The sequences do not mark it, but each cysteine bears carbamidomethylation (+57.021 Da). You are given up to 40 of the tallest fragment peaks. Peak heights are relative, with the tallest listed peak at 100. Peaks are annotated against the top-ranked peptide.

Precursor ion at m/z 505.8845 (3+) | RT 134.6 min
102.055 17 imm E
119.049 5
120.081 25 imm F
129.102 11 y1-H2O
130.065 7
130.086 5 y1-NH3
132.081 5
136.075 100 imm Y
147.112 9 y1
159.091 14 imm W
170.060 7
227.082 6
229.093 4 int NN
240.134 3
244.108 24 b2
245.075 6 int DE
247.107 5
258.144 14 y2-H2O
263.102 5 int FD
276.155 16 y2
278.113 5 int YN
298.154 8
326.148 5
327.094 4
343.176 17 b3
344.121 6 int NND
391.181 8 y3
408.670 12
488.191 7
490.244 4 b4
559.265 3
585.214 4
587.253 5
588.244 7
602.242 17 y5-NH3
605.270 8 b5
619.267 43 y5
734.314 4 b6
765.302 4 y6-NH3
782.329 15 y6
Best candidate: WGVFDEYNNDEK (near certain)
Calculated monoisotopic mass: 1514.6314 Da; Mass error: +0.2 ppm; Intensity explained: 81%; Organism: Homo sapiens; Observed mass: 1514.632 Da

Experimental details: The sample originates from Homo sapiens. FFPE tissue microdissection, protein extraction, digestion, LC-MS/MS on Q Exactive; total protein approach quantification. Proteolytic enzyme: trypsin. MS/MS fragmentation: HCD.